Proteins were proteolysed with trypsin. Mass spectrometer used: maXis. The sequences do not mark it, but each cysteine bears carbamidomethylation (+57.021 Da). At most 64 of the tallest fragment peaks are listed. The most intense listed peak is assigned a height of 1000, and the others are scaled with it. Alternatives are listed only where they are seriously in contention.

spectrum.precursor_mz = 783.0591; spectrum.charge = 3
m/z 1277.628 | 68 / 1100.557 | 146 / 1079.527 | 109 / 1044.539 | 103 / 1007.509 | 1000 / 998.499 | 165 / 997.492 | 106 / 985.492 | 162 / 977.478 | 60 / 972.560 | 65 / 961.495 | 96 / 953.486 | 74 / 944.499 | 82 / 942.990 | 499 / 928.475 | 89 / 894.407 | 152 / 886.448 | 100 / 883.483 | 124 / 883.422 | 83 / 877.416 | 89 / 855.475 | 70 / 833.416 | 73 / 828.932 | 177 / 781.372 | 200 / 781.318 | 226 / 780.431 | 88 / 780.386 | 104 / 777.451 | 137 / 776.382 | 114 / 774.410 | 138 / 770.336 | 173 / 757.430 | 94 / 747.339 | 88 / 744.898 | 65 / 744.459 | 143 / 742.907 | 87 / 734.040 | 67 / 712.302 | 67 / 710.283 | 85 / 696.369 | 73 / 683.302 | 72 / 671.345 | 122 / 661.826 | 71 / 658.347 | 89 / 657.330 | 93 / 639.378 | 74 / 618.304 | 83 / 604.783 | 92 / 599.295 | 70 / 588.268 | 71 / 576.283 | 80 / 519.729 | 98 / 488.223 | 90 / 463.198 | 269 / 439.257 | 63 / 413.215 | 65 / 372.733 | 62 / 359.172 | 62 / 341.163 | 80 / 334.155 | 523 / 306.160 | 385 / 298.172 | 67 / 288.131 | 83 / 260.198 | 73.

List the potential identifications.
FWELDGDHDFLIDKENLIK
Probability: 99%
Not ruled out: -

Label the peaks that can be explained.
1007.509 is y17²⁺; 334.155 is b2; 942.990 is y16²⁺; 306.160 is a2; 463.198 is b3; 828.932 is y14²⁺; 998.499 is y17-H2O²⁺; 1100.557 is y18²⁺; 744.459 is y6; 886.448 is y15²⁺; 742.907 is y12²⁺; 576.283 is b4; 260.198 is y2; 734.040 is y18³⁺; 972.560 is y8; 372.733 is y6²⁺